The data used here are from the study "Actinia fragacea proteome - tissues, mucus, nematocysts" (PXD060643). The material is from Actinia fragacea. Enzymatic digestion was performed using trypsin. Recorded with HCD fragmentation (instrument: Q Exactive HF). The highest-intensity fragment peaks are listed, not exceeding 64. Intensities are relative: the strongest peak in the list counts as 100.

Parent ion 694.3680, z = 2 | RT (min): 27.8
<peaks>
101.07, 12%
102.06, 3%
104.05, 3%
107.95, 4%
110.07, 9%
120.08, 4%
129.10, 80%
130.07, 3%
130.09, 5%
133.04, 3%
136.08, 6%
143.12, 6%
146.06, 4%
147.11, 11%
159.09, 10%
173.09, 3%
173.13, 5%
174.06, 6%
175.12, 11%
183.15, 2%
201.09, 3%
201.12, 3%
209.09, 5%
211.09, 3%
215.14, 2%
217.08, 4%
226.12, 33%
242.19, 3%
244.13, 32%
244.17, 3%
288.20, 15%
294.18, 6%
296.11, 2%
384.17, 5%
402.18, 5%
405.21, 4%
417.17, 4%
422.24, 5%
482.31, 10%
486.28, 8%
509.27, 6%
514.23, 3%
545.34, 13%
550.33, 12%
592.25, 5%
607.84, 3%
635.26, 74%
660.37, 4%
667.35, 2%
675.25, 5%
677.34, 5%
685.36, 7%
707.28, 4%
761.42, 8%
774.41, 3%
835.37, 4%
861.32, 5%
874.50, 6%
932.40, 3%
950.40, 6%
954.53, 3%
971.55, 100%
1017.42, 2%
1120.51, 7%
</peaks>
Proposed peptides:
#1 [+42.0106]-MDKPLTDKEIR, 0.99
Chemical formula: C59H102N16O20S
Error: +2.7 ppm
Cleavages seen: 9 of 10
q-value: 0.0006
Precursor neutral mass: 1386.721 Da
Stretches of unproven order: K8-E9
Peak annotations: 175.12 y1 +R, 288.20 y2 +I, 545.34 y4 +KE, 660.37 y5 +D, 761.42 y6 +T, 874.50 y7 +L, 971.55 y8 +P, 486.28 y8++, 550.33 y9++ +K, 607.84 y10++ +D, 174.06 b1 +[+42.0106]-M, 514.23 b4 +DKP, 954.53 y8-NH3, 146.06 a1, 685.36 precursor-H2O++, 102.06 imm(E), 104.05 imm(M)